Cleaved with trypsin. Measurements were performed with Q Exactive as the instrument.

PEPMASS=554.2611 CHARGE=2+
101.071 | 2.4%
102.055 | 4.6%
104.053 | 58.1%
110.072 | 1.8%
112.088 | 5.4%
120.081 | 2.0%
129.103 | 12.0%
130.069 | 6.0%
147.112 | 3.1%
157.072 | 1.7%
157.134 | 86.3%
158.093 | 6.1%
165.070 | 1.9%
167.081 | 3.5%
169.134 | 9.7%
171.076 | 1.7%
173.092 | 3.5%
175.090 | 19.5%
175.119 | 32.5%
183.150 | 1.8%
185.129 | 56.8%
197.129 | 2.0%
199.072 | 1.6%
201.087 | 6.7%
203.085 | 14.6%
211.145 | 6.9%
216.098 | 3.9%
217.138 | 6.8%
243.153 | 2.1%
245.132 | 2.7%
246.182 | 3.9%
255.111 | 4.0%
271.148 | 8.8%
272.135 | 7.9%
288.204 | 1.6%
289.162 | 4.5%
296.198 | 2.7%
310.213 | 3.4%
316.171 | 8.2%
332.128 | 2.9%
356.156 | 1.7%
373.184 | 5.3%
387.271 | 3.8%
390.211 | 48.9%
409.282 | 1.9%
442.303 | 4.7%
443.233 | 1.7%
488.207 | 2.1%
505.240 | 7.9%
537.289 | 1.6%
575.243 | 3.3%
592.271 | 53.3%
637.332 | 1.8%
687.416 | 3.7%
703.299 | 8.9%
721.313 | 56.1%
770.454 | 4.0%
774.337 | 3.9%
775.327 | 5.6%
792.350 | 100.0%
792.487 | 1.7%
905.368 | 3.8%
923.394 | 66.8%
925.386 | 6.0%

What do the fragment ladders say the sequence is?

Since the precursor at m/z 554.2611 has charge 2+, its neutral mass is 1106.508 Da.

y series, read from the C-terminus, beginning at water plus a proton (19.018):
y1 175.119: +156.101 = R
y2 289.162: +114.043 = N
y3 390.211: +101.049 = T
y4 505.240: +115.029 = D
y5 592.271: +87.031 = S
y6 721.313: +129.042 = E
y7 792.350: +71.037 = A
y8 923.394: +131.044 = M
Last y -> MH+ (whole peptide): 184.12 = a gap that fits A + L/I (order open)

b series from the N-terminal end, starting value H+ (1.007):
b2 185.129: +184.122 = a gap that fits A + L/I (order open)
b3 316.171: +131.042 = M

Combined: <184.122>MAESDTNR. These steps give only the mass of each gap.

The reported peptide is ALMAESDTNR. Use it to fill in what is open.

Gap 184.122 -> AL (184.121)
The whole peptide comes to 1106.503 Da, against 1106.508 measured.

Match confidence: firm, 99%
Annotated peaks:
immonium E	102.055
immonium M	104.053
immonium R-17	112.088
a2	157.134
y1-17	158.093
internal-AE-28	173.092
internal-MA-28	175.090
y1	175.119
b2	185.129
internal-AE	201.087
internal-MA	203.085
internal-TN	216.098
internal-LM-28	217.138
internal-LM	245.132
y2-17	272.135
y2	289.162
b3	316.171
internal-MAE	332.128
y3-17	373.184
y3	390.211
y4-17	488.207
y4	505.240
y5-17	575.243
y5	592.271
y6-18	703.299
y6	721.313
y7-18	774.337
y7-17	775.327
y7	792.350
y8	923.394